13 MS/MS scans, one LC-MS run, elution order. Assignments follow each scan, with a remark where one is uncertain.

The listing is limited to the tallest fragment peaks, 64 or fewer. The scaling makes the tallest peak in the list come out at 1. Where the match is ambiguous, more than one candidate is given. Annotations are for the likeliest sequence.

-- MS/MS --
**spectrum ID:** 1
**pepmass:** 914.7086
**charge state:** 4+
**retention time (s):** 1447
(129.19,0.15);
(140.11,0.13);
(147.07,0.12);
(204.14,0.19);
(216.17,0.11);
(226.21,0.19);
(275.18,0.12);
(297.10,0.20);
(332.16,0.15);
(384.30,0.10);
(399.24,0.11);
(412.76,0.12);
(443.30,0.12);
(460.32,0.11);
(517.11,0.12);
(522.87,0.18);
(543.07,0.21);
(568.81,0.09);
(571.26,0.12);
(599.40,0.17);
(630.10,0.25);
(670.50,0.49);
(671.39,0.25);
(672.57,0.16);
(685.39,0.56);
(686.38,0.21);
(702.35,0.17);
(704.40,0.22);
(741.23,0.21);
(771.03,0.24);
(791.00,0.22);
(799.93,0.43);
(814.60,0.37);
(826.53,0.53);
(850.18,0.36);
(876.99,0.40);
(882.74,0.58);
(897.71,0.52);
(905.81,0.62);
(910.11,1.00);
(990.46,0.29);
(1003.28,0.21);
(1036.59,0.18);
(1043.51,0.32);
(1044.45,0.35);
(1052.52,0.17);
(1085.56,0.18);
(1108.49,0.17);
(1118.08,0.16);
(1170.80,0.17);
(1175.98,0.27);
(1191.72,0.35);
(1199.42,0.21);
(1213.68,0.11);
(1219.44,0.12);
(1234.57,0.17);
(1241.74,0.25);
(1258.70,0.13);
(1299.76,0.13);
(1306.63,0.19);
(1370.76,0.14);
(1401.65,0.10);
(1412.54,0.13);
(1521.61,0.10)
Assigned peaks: nothing assigned
Peptide: not identified

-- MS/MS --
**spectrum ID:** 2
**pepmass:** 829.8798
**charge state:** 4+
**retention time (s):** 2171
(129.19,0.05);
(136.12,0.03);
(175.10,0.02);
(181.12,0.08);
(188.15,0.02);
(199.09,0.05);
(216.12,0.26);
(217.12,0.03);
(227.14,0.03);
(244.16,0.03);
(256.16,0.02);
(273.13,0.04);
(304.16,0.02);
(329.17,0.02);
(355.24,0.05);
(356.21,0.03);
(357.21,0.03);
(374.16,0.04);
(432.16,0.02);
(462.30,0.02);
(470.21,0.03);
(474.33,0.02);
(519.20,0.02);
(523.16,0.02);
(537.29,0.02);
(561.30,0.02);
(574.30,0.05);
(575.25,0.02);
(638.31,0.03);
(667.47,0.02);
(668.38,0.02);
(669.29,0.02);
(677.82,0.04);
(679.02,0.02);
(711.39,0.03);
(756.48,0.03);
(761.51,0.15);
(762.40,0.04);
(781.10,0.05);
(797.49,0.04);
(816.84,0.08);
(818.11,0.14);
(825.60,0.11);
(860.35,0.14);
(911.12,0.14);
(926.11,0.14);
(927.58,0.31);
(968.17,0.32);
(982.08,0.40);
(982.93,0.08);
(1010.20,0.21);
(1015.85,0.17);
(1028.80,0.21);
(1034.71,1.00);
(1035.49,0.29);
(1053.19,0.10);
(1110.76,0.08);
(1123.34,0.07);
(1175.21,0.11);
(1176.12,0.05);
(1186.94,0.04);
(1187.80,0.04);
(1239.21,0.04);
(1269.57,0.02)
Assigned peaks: 1034.71 -> y29^3; 982.08 -> y27^3; 968.17 -> y18^2; 927.58 -> y26^3; 216.12 -> b2; 1015.85 -> y28^3 or y19-H2O^2; 761.51 -> y7 or y14^2; 818.11 -> y15^2; 860.35 -> y24^3; 911.12 -> y17^2; 825.60 -> precursor-H2O^4; 1175.21 -> y22^2; 1053.19 -> y20^2; 1110.76 -> y21^2; 199.09 -> b2-NH3; 574.30 -> y10^2; 273.13 -> b3; 1239.21 -> y23^2; 374.16 -> b4; 136.12 -> imm(Y); 188.15 -> a2; 519.20 -> b5-H2O; 256.16 -> b3-NH3; 667.47 -> y12^2; 561.30 -> y5; 175.10 -> y1; 1269.57 -> b12; 537.29 -> b5
Peptide: SQGTYSDTKEN[Deamidated]GINGELTSADRETAEEVSAR, 0.75 / SQGTYSDTKENGIN[Deamidated]GELTSADRETAEEVSAR, 0.10
The doubt is over which residue is modified.

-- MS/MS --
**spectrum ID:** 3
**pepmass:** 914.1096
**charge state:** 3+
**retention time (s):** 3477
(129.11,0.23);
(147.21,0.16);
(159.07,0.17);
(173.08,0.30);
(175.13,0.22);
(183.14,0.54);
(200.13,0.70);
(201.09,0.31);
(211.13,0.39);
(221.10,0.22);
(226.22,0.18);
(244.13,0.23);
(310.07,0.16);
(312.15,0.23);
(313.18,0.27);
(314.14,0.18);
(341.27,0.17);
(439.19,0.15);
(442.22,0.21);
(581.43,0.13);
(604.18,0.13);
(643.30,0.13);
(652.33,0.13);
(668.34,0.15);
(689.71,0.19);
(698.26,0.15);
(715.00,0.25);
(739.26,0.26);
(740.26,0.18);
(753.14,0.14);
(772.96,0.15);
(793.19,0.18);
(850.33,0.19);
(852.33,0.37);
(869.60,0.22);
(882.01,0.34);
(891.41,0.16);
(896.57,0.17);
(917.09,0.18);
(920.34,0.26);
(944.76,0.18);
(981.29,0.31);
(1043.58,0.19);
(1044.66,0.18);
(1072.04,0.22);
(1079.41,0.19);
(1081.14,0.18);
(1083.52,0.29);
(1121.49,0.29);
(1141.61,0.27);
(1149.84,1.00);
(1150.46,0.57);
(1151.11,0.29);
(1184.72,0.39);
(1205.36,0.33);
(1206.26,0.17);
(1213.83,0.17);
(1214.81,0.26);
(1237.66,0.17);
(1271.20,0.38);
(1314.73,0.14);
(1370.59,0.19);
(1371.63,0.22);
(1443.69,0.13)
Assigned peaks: 1149.84 -> y19^2; 200.13 -> b2; 1271.20 -> y21^2; 852.33 -> y7; 981.29 -> y8 or y16^2; 313.18 -> b3; 1214.81 -> y20^2; 739.26 -> y6; 175.13 -> y1; 442.22 -> b4; 944.76 -> b16^2; 917.09 -> y15^2; 1237.66 -> y10; 891.41 -> b8-NH3; 652.33 -> b6 or y5
Peptide: AQLEPLQQHLQ[Deamidated]ESQQEISSMQMR, 0.35 / AQLEPLQQHLQESQQEISSMQMR at M+1, 0.20 / AQLEPLQQHLQESQ[Deamidated]QEISSMQMR, 0.15 / AQLEPLQQHLQESQQ[Deamidated]EISSMQMR, 0.10

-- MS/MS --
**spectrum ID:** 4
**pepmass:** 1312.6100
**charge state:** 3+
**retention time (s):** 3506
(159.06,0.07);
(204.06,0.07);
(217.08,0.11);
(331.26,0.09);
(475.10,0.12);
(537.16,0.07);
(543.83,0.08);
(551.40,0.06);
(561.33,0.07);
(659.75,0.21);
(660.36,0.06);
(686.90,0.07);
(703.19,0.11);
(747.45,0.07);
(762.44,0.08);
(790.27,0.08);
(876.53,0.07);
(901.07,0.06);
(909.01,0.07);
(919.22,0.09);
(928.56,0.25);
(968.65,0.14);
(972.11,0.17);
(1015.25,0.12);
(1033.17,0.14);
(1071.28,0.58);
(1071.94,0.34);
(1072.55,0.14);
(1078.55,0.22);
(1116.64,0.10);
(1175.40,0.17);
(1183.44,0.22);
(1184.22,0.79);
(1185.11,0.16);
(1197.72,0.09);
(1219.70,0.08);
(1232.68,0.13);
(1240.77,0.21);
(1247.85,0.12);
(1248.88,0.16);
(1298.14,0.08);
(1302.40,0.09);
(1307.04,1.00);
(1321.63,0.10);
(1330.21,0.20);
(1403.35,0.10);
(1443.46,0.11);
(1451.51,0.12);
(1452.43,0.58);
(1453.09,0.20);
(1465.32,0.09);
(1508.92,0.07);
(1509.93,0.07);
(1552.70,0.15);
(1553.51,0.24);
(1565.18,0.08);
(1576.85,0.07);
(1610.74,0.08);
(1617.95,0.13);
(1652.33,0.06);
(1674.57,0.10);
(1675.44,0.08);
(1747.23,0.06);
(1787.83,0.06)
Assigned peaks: 1307.04 -> precursor-H2O^3; 1184.22 -> y21^2; 1071.28 -> y19^2; 1452.43 -> y25^2; 1078.55 -> y28^3; 1240.77 -> y32^3; 1330.21 -> y23^2; 1248.88 -> y22^2; 1552.70 -> y27^2 or b13-NH3; 968.65 -> y25^3; 1033.17 -> b9; 475.10 -> b4; 1015.25 -> b9-H2O; 1443.46 -> y25-H2O^2; 217.08 -> b2; 703.19 -> b6; 1674.57 -> y29^2; 1321.63 -> y23-NH3^2 or y23-H2O^2; 331.26 -> y2; 1197.72 -> y31^3; 919.22 -> b8; 561.33 -> y4; 747.45 -> y6; 876.53 -> y7; 660.36 -> y11^2
Peptide: SEEELDESNPFYEPKPTSPNNLVNTVQ[Deamidated]EGETERR, 0.25 / SEEELDESNPFYEPKPTSPNNLVN[Deamidated]TVQEGETERR, 0.20 / SEEELDESNPFYEPKPTSPNN[Deamidated]LVNTVQEGETERR, 0.15 / SEEELDESNPFYEPKPTSPN[Deamidated]NLVNTVQEGETERR, 0.15
The doubt is over which residue is modified.

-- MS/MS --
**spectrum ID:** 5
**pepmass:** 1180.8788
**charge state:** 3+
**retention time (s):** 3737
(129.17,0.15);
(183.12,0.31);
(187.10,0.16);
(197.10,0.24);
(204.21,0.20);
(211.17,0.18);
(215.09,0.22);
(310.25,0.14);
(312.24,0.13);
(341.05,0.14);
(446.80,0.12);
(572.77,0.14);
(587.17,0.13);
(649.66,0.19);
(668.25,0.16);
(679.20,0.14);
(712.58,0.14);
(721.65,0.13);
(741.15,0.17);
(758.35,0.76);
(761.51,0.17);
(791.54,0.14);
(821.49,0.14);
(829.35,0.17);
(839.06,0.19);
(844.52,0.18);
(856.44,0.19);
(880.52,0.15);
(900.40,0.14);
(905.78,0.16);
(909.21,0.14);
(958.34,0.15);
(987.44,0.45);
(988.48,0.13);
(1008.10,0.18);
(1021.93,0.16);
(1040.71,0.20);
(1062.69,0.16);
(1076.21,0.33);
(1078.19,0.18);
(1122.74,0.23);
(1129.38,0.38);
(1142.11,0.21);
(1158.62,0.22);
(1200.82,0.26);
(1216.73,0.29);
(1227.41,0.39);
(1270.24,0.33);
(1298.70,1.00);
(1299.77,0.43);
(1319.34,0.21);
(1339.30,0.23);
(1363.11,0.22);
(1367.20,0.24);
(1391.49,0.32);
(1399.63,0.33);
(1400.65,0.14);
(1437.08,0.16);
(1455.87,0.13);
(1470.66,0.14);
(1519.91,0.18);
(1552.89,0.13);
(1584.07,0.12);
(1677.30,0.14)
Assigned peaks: 1298.70 -> y14; 758.35 -> y8; 987.44 -> y11; 1299.77 -> y14 iso1; 1227.41 -> b11; 1129.38 -> b11-H3PO4; 1399.63 -> y15; 197.10 -> b2-NH3; 829.35 -> y9; 900.40 -> y10; 1470.66 -> y16; 1400.65 -> y15 iso1; 721.65 -> b14^2; 988.48 -> y11 iso1; 1455.87 -> b31-H3PO4^2
Peptide: RGSS[Phospho]LEEMTGVSAGVEGSQQATPTLSAAPAGEAGTR, 0.40 / RGS[Phospho]SLEEMTGVSAGVEGSQQATPTLSAAPAGEAGTR, 0.40
The doubt is over which residue is modified.

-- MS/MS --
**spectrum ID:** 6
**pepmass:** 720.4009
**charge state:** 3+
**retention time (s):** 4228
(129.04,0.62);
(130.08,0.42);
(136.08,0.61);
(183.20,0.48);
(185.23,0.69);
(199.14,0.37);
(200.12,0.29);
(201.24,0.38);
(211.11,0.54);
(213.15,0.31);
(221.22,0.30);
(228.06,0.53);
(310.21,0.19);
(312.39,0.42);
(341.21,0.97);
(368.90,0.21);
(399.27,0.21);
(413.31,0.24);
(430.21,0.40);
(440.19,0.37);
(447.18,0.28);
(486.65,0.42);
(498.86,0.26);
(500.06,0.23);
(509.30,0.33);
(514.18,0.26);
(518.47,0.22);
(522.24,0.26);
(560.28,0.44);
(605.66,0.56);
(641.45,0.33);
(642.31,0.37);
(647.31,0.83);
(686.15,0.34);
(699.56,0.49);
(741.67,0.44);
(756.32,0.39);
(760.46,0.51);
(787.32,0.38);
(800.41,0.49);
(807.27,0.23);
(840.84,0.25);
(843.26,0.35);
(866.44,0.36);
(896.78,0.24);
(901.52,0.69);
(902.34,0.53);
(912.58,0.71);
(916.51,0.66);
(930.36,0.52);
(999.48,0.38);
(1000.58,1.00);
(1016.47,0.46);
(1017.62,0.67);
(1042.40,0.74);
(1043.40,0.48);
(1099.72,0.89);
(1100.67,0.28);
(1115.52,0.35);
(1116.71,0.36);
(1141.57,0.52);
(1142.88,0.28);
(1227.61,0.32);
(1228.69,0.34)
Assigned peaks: 647.31 -> y6; 1042.40 -> b10; 1017.62 -> y10; 916.51 -> y9; 129.04 -> y1-H2O; 1141.57 -> b11; 760.46 -> y7; 800.41 -> b16^2; 1043.40 -> b10 iso1; 560.28 -> y5; 756.32 -> b15^2; 642.31 -> b6; 440.19 -> b4-H2O; 1116.71 -> y11; 509.30 -> y10^2; 447.18 -> y4; 522.24 -> b10^2
Peptide: SVDRALEEAAVTGVLSLSGRK at M+1, 0.99
Modified residues: none; Formula: C91H160N28O32; Monoisotopic mass: 2157.1753 Da; Explained intensity: 30%

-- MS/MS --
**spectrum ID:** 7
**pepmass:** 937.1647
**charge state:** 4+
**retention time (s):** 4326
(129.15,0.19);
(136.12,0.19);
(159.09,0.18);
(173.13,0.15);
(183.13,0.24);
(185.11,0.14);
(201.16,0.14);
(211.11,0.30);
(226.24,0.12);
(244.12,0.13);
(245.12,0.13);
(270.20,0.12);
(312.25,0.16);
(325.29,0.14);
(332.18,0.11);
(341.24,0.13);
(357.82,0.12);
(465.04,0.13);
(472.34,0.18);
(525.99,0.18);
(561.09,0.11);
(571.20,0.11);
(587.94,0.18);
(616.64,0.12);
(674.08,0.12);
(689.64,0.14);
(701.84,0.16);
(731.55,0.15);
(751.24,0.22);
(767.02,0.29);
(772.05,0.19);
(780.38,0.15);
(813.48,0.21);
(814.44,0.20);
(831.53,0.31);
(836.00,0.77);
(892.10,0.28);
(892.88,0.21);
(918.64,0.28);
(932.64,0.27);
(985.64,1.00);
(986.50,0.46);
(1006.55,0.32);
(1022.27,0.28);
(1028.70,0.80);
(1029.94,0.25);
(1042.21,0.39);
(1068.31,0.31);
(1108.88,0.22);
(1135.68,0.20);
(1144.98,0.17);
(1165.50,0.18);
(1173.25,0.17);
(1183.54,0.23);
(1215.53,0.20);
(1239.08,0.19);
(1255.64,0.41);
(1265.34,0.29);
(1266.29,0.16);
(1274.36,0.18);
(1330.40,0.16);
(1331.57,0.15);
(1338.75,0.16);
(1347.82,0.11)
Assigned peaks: 985.64 -> y18^2; 1028.70 -> b18-H2O^2; 836.00 -> y15^2; 1042.21 -> y19^2; 831.53 -> b14^2; 1068.31 -> b9; 1265.34 -> y23^2; 767.02 -> b13^2; 751.24 -> b6; 1215.53 -> b10; 1135.68 -> y10; 136.12 -> imm(Y); 129.15 -> y1-H2O; 1338.75 -> y24^2; 1330.40 -> b11; 1331.57 -> b11 iso1; 731.55 -> y6; 571.20 -> b5-NH3
Peptide: QRSSEYSDDFDSDEIVSLGEFSDTSTDESLVRK at M+2, 0.90
Modified residues: none; Formula: C156H239N41O66; Monoisotopic mass: 3742.6606 Da; Explained intensity: 40%

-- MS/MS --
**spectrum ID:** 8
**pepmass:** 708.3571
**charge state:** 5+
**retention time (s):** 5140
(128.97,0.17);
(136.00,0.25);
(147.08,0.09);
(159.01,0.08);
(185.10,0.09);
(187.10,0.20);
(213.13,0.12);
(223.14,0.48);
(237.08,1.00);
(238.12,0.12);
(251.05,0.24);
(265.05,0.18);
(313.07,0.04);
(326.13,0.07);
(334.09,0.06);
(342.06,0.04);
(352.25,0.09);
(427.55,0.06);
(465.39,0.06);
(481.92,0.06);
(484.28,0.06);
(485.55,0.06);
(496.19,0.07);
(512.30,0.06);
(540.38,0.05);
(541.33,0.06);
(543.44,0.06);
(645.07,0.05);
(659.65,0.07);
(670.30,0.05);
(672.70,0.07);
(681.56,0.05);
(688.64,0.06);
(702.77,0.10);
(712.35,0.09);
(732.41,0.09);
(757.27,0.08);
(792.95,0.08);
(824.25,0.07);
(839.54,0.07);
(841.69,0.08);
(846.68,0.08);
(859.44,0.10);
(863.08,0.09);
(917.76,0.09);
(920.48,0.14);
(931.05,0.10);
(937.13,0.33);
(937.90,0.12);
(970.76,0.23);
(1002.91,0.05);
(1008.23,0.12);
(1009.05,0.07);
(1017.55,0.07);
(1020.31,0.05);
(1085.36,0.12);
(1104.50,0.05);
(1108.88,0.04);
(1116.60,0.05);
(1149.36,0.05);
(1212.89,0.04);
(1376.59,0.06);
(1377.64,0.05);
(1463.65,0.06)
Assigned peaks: 237.08 -> a2; 937.13 -> y23^3; 136.00 -> imm(Y); 265.05 -> b2; 920.48 -> y15^2; 1008.23 -> y25^3; 1085.36 -> y18^2; 859.44 -> y7; 147.08 -> y1; 712.35 -> y6; 732.41 -> y12^2; 352.25 -> b3; 159.01 -> imm(W); 496.19 -> y4; 1376.59 -> y11; 334.09 -> b3-H2O; 1149.36 -> y19^2; 1116.60 -> y9; 1377.64 -> y11 iso1
Peptide: TYSYLTPDLWKETVFTKSPYQEFTDHLVK at M+1, 0.85
Modified residues: none; Formula: C167H242N36O49; Monoisotopic mass: 3535.7551 Da; Explained intensity: 42%

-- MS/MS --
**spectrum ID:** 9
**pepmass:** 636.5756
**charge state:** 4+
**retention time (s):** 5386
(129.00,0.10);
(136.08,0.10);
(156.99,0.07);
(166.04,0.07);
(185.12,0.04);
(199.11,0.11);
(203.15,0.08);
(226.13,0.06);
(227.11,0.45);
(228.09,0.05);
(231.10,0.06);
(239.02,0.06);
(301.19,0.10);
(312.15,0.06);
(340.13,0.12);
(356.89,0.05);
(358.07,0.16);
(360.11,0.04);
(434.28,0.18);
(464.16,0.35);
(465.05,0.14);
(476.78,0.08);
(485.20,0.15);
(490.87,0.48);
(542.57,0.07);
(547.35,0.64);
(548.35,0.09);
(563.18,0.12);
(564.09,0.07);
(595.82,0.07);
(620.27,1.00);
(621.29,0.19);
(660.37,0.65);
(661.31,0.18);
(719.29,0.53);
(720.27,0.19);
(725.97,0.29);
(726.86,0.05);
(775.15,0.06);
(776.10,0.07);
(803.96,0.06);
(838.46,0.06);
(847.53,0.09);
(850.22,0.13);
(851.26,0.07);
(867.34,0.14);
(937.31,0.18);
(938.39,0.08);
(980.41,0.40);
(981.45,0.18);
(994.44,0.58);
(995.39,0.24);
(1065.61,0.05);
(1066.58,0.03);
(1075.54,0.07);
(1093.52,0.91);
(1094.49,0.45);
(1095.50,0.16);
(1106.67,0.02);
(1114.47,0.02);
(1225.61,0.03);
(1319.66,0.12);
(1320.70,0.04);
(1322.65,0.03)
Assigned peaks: 620.27 -> y6; 1093.52 -> b9 or y11; 660.37 -> b11^2; 547.35 -> y11^2 or b9^2; 994.44 -> y10; 719.29 -> y7; 490.87 -> b8^2; 980.41 -> b8; 464.16 -> y4; 725.97 -> b12^2 or y14^2; 995.39 -> y10 iso1; 621.29 -> y6 iso1; 720.27 -> y7 iso1; 981.45 -> b8 iso1; 434.28 -> b7^2; 937.31 -> y9; 465.05 -> y4 iso1; 867.34 -> b7; 850.22 -> y8; 1319.66 -> b11; 563.18 -> y5; 129.00 -> y1-H2O; 301.19 -> y3; 136.08 -> imm(Y); 847.53 -> b15^2; 938.39 -> y9 iso1; 595.82 -> b10^2; 851.26 -> y8 iso1; 1075.54 -> b9-H2O; 239.02 -> b2; 838.46 -> b15-H2O^2; 803.96 -> b14^2; 312.15 -> b5^2; 1065.61 -> a9; 360.11 -> y7^2; 1320.70 -> b11 iso1
Peptide: THLRDMIILPEMVGSMVGVYN[Ammonia-loss]GK, 0.70

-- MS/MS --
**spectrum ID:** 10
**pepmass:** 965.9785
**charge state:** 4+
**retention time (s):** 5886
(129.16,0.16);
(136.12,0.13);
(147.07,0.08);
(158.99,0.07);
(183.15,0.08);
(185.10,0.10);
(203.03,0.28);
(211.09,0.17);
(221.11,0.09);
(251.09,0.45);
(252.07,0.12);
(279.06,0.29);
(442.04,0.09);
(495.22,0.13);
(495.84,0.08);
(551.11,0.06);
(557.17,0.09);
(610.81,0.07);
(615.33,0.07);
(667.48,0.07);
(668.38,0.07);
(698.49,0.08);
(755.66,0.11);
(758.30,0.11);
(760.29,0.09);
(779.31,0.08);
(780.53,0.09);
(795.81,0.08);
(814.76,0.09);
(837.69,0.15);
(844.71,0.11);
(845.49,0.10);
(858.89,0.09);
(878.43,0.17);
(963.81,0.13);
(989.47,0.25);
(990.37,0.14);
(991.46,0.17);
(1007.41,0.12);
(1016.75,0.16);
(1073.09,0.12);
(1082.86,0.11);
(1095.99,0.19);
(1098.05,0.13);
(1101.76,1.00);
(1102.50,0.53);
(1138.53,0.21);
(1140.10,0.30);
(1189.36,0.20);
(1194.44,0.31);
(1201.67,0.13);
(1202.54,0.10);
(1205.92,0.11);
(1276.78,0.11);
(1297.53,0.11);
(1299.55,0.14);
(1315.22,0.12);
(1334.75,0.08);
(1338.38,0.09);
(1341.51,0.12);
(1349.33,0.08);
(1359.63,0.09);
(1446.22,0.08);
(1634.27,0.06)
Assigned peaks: 1101.76 -> y27^3; 1102.50 -> y9; 251.09 -> a2; 1194.44 -> y29^3; 1140.10 -> y28^3; 279.06 -> b2; 989.47 -> y8; 136.12 -> imm(Y); 495.22 -> y8^2; 1315.22 -> b21^2; 1359.63 -> y11; 442.04 -> b3; 557.17 -> b4; 779.31 -> y6; 147.07 -> y1
Peptide: FMYDPQTDQNIKINDRFEFPEQLPLDEFLQK at M+2, 0.85
Modified residues: none; Formula: C176H260N42O54S; Monoisotopic mass: 3857.8611 Da; Explained intensity: 41%

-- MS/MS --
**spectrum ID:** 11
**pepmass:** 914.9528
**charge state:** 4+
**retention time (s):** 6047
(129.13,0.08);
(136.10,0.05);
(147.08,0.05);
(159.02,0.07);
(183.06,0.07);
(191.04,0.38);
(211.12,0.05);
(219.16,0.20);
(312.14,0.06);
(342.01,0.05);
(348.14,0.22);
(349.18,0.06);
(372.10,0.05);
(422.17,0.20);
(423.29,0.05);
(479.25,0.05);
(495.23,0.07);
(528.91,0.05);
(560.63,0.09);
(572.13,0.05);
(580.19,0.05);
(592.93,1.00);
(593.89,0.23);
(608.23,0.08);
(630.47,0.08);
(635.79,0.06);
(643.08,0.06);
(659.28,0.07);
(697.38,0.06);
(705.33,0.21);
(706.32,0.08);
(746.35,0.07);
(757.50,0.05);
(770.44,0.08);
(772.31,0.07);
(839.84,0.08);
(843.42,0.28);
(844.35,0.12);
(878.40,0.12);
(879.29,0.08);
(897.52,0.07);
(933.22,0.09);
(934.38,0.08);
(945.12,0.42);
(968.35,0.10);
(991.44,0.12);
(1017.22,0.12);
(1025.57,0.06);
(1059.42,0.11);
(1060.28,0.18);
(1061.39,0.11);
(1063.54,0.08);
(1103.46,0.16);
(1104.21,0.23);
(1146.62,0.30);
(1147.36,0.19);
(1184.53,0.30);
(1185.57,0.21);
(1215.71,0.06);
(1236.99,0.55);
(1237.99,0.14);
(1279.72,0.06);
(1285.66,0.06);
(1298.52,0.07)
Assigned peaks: 592.93 -> y10^2; 1236.99 -> b21^2; 945.12 -> y16^2; 191.04 -> a2; 1146.62 -> y29^3; 1184.53 -> y10; 843.42 -> y7; 348.14 -> b3; 1185.57 -> y10 iso1; 422.17 -> y7^2; 219.16 -> b2; 1060.28 -> y27^3; 844.35 -> y7 iso1; 1017.22 -> y26^3; 1059.42 -> y18^2; 933.22 -> b16^2; 608.23 -> b5; 129.13 -> y1-H2O; 630.47 -> y16^3; 770.44 -> b13^2; 746.35 -> y6; 659.28 -> y5; 1215.71 -> y21^2; 147.08 -> y1; 580.19 -> a5; 479.25 -> b4
Peptide: AFEMEFDLDKALEEVPIHIEDPPFPSVRQEK at M+1, 0.99
Modified residues: none; Formula: C166H251N39O52S; Monoisotopic mass: 3654.7916 Da; Explained intensity: 61%

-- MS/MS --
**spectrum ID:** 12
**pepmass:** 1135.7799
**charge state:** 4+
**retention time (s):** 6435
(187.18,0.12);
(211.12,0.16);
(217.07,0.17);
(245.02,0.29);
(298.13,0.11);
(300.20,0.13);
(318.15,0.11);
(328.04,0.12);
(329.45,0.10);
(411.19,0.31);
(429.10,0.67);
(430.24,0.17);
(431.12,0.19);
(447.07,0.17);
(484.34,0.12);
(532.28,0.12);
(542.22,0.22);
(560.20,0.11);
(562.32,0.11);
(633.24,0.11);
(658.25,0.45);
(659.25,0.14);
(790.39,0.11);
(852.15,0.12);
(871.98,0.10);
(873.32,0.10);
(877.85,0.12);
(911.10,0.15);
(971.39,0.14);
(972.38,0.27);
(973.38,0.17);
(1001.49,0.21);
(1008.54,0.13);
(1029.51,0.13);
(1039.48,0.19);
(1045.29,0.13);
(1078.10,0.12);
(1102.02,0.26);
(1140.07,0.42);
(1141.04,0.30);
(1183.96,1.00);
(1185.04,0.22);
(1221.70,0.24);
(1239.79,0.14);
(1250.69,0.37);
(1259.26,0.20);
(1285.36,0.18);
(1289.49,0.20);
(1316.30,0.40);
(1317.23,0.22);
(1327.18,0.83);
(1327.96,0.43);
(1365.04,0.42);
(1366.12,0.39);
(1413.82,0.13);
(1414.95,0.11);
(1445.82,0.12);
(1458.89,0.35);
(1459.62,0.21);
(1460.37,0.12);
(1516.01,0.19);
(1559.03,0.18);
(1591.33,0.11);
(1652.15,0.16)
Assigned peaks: 1183.96 -> b21^2; 1327.18 -> y34^3; 429.10 -> b4-H2O; 658.25 -> y5; 1140.07 -> y29^3; 1316.30 -> y22^2; 1250.69 -> y32^3; 1458.89 -> y24^2; 245.02 -> b2; 972.38 -> b9-H2O; 542.22 -> b5-H2O; 1001.49 -> y8; 1289.49 -> b12-H2O; 1039.48 -> y26^3; 1559.03 -> y26^2; 447.07 -> b4; 217.07 -> a2 or y3^2; 973.38 -> b9-H2O iso1; 430.24 -> b4-H2O iso1; 1652.15 -> y28^2; 911.10 -> y23^3; 659.25 -> y5 iso1; 1078.10 -> y27^3; 328.04 -> b3-H2O; 877.85 -> y22^3; 532.28 -> a5; 790.39 -> b7; 560.20 -> b5; 318.15 -> a3
Peptide: DETTIDDSIMDADSLWVDTQDDDRSILTEQLETIPKEER at M+2, 0.85
Modified residues: none; Formula: C189H301N49O78S; Monoisotopic mass: 4537.0814 Da; Explained intensity: 56%

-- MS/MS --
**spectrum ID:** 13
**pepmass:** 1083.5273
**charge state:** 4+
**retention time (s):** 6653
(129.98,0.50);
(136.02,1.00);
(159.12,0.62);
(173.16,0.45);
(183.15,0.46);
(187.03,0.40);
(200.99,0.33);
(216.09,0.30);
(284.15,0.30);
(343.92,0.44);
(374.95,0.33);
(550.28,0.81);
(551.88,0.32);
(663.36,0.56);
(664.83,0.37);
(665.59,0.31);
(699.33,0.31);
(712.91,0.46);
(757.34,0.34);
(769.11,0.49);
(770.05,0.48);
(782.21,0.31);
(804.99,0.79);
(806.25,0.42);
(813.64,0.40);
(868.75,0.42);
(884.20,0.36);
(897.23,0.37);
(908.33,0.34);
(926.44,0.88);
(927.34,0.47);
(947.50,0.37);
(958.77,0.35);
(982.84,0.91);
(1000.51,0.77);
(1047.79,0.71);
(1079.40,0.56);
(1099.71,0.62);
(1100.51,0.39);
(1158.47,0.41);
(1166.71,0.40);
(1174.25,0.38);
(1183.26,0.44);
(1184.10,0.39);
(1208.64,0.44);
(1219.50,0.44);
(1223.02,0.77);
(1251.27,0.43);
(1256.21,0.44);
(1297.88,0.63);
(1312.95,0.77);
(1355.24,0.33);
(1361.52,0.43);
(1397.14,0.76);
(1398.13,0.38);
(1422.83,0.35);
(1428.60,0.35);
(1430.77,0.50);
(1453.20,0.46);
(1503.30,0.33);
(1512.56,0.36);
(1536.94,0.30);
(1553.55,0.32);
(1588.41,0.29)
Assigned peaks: 1397.14 -> y25^2; 1047.79 -> y9; 1099.71 -> b9; 1453.20 -> y26^2; 1183.26 -> y21^2; 1361.52 -> y24^2
Peptide: SFNNHRPMDPEVIAQDIEATM[Oxidation]NSALNELQELERQSSAK at M+2, 0.75 / SFNNHRPMDPEVIAQDIEATM[Oxidation]NSALNELQELERQ[Deamidated]SSAK at M+1, 0.05
The 1 Da shift has two readings: isotope or deamidation.

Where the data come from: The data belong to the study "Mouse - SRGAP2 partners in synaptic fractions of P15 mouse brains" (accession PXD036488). This one is from Mus musculus. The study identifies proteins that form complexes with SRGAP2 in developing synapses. Sample details: strain: Swiss; material: brain synaptic membrane fraction; time: postnatal day 15; extract: co-immunoprecipitation, on-bead tryptic digest. The peptides result from digestion with trypsin. Mass spectrometer Orbitrap Fusion, fragmentation HCD. The fragment scans are low resolution (about ±0.5 m/z).